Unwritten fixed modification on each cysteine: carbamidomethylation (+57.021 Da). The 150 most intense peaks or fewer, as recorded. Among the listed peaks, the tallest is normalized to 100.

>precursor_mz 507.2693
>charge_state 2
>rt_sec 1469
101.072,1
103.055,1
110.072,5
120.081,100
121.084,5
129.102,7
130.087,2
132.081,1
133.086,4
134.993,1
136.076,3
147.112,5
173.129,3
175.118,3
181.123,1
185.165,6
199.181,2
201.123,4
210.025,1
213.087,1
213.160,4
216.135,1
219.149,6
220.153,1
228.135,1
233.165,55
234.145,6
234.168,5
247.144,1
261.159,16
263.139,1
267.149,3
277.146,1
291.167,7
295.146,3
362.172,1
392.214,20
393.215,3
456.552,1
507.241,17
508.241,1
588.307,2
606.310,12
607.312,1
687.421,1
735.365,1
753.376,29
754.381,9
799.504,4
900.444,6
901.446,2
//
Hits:
#1 LFFVDTGSK: almost certain, 99%
Elemental formula: C48H72N10O14 | Theoretical neutral mass: 1012.5229 Da | From protein: Ribosome biogenesis protein NOP53 (NOP53, Q9NZM5) | Protein's organism: Homo sapiens | Neutral mass: 1012.524 Da | Residues whose order the peaks leave open: V4-D5
Explained peaks:
  147.112 y1
  234.145 y2
  291.167 y3
  392.214 y4
  606.310 y6
  753.376 y7
  900.444 y8
  261.159 b2
  129.102 y1-H2O
  130.087 y1-NH3
  216.135 y2-H2O
  295.146 y6-NH3++
  735.365 y7-H2O
  233.165 a2
  219.149 internal FV-CO
  247.144 internal FV
  362.172 internal FVD
  120.081 Imm-F
  121.084 Imm-F iso1
  220.153 internal FV-CO iso1
  234.168 a2 iso1
  393.215 y4 iso1
  607.312 y6 iso1
  754.381 y7 iso1
  901.446 y8 iso1

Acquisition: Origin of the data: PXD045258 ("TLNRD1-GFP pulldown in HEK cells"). Species: Homo sapiens. Cleaved with trypsin. Which instrument and fragmentation? Orbitrap Fusion Lumos and HCD.